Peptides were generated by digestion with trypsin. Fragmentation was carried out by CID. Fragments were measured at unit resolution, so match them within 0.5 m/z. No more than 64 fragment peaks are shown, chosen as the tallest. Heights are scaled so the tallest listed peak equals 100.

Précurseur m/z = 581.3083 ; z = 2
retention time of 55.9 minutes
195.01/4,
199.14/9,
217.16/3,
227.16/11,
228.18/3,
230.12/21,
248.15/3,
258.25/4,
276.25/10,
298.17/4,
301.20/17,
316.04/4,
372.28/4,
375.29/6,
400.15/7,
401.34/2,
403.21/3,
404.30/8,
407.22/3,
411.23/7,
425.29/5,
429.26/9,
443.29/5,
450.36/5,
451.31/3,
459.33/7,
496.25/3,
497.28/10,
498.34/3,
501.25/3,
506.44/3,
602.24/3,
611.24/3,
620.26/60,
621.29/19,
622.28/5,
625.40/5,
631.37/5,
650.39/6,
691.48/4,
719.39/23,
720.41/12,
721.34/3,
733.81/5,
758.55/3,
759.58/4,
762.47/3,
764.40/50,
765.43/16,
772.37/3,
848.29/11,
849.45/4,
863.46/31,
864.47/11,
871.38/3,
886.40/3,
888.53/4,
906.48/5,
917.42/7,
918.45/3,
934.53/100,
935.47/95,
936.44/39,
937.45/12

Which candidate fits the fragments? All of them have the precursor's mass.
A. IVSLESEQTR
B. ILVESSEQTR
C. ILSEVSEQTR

ILSEVSEQTR, choice C.

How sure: high, 99%
What each peak is: y2 +TR at 276.25 | y3 +Q at 404.30 | y5 +SE at 620.26 | y6 +V at 719.39 | y7 +E at 848.29 | y8 +S at 935.47 | b2 +IL at 227.16 | b4 +SE at 443.29 | b7 +VSE at 758.55 | b8 +Q at 886.40 | y2-H2O at 258.25 | y5-H2O at 602.24 | y8-H2O at 917.42 | b4-H2O at 425.29 | a2 at 199.14 | y5 isotope at 621.29 | y6 isotope at 720.41 | y7 isotope at 849.45 | y8 isotope at 936.44